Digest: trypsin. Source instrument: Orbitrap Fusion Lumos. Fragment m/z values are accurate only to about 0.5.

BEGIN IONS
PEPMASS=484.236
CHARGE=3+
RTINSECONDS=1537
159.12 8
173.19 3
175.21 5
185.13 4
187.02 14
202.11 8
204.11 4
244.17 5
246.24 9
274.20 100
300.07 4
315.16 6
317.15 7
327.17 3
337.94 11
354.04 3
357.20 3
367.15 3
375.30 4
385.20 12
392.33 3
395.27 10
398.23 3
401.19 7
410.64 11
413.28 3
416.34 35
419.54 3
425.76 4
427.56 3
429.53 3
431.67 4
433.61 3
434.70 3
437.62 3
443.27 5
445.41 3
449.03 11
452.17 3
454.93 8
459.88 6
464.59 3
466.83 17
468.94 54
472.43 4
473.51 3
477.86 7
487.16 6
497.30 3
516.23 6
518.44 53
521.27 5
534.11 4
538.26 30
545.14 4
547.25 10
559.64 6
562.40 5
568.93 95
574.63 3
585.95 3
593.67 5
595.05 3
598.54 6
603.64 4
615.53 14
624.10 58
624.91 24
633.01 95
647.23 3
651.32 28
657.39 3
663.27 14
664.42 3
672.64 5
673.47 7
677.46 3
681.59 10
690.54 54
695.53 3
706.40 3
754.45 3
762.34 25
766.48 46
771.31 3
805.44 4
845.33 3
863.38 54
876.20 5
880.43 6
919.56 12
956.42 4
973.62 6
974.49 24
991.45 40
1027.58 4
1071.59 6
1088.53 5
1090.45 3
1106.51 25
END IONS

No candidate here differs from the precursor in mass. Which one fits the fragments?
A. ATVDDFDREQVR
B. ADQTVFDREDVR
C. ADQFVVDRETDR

Option B.

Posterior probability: 0.99
What each peak is: a2 (159.12), y1 (175.21), b2 (187.02), y2 (274.20), b3 (315.16), y5++ (337.94), y6++ (395.27), b4 (416.34), y7++ (468.94), y4 or y8++ (518.44), y9++ (568.93), y10-H2O++ (624.10), y10++ (633.01), y11-H2O++ (681.59), y11++ (690.54), y7-NH3 (919.56)